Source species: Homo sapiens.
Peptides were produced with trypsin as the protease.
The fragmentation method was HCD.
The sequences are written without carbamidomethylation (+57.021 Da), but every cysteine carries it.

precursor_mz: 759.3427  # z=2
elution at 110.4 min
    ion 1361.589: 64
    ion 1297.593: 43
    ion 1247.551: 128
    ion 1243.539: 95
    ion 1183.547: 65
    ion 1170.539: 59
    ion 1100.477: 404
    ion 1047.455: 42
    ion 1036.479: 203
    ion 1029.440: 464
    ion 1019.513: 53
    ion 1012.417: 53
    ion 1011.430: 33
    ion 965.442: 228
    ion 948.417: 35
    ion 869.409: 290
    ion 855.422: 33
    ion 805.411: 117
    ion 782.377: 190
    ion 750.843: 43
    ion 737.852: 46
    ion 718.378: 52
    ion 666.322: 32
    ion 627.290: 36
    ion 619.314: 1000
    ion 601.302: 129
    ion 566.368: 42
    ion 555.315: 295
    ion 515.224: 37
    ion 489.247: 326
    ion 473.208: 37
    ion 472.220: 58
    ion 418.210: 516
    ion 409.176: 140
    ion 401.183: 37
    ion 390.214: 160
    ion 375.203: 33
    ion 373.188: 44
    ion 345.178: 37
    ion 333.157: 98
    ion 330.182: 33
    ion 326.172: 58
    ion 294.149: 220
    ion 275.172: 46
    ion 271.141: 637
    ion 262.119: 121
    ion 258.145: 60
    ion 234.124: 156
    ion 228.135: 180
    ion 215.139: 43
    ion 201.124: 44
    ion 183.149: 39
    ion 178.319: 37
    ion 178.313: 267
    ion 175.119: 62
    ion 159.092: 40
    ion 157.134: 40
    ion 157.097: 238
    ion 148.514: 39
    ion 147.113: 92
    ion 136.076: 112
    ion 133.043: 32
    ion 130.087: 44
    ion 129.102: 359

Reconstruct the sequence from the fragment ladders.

The precursor has m/z 759.3427 and charge 2+, which gives a neutral mass of 1516.671 Da.

The y-ion series, read from the C-terminus, with a start of 19.018 (water plus a proton):
y1 147.113: +128.095 = K
y2 294.149: +147.036 = M(+15.99)
y3 409.176: +115.027 = D
y5 619.314: +210.138 = possibly L/I + P
y6 782.377: +163.063 = Y
y7 869.409: +87.032 = S
y8 1029.440: +160.031 = C(+57.02)
y9 1100.477: +71.037 = A
y10 1247.551: +147.074 = F
y11 1361.589: +114.038 = N
Beyond the last y ion, up to the whole peptide (MH+): 156.09 = possibly R, or G + V

b series, read from the N-terminus, beginning at a proton (1.007):
b? 157.097: +156.090 = possibly R, or G + V
b? 271.141: +114.044 = N
b? 418.210: +147.069 = F
b? 489.247: +71.037 = A

Putting the steps together: [gap 156.090]NFACSY[gap 210.138]DM[Oxidation]K. This is not a full sequence.

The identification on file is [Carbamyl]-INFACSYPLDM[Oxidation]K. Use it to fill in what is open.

156.090 Da is [Carbamyl]-I, whose residues add up to 156.090.
210.138 Da is PL, whose residues add up to 210.137.
Its calculated mass is 1516.669 Da, and the precursor gives 1516.671.

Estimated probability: 90%
Ion assignments: 619.31 -> y5; 271.14 -> b2; 418.21 -> b3; 1029.44 -> y8; 1100.48 -> y9; 129.10 -> a1; 489.25 -> b4; 555.32 -> y5-CH4SO; 869.41 -> y7; 157.10 -> b1; 965.44 -> y8-CH4SO; 294.15 -> y2; 1036.48 -> y9-CH4SO; 782.38 -> y6; 390.21 -> a3; 234.12 -> internal NF-CO; 409.18 -> y3; 601.30 -> y5-H2O; 1247.55 -> y10; 262.12 -> internal NF; 805.41 -> y7-CH4SO; 136.08 -> imm(Y); 333.16 -> internal NFA; 147.11 -> y1; 1183.55 -> y10-CH4SO; 1361.59 -> y11; 472.22 -> b4-NH3; 326.17 -> internal PLD; 1012.42 -> y8-NH3; 718.38 -> y6-CH4SO; 130.09 -> y1-NH3; 1297.59 -> y11-CH4SO; 401.18 -> b3-NH3; 473.21 -> internal PLDM[Oxidation]; 515.22 -> y8(2+); 345.18 -> y3-CH4SO; 1011.43 -> y8-H2O; 133.04 -> imm(C(cam))